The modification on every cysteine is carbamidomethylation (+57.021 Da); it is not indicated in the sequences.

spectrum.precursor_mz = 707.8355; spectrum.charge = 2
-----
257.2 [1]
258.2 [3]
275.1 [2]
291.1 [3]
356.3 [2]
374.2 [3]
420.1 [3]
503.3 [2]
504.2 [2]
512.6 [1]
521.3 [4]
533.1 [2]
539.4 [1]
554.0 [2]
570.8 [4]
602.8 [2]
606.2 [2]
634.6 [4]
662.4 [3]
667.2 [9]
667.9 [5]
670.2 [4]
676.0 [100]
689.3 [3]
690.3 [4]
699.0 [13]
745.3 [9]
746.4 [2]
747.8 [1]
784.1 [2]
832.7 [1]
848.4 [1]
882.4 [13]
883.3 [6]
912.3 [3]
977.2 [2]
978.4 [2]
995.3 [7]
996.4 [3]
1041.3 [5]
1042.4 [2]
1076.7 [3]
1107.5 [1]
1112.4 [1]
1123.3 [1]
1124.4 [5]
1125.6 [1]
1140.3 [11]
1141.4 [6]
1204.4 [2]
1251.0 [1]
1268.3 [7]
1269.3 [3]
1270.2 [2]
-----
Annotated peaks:
m/z 258.2: y(2)-NH3
m/z 275.1: y(2)
m/z 291.1: b(2)
m/z 356.3: y(3)-H2O
m/z 374.2: y(3)
m/z 420.1: b(3)
m/z 533.1: b(4)
m/z 670.2: b(5)
m/z 699.0: precursor-H2O²⁺
m/z 745.3: y(6)
m/z 746.4: y(6) iso1
m/z 882.4: y(7)
m/z 883.3: y(7) iso1
m/z 912.3: b(7)
m/z 995.3: y(8)
m/z 996.4: y(8) iso1
m/z 1041.3: b(8)
m/z 1042.4: b(8) iso1
m/z 1124.4: y(9)
m/z 1125.6: y(9) iso1
m/z 1140.3: b(9)
m/z 1141.4: b(9) iso1
Best match: M[+15.9949]E[+14.0157]ELHNQEVQK
Probability correct: 90%
Calculated monoisotopic mass: 1413.6558 Da | Explained intensity: 38% | Bonds covered: 7 of 10 | Protein: Non-POU domain-containing octamer-binding protein (NONO, Q15233) | Position in protein: 326-336 | Observed mass: 1413.656 Da | Order taken from the database: M1-E2, N6-Q7, Q10-K11

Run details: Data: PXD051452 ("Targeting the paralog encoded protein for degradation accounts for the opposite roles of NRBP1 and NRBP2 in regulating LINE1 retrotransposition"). Sample origin: Homo sapiens. Sample details: strain: MCF-7; material: cells; extract: immunoprecipitate, in-gel trypsin digest. The peptides result from digestion with trypsin. Fragment m/z values are accurate only to about 0.5.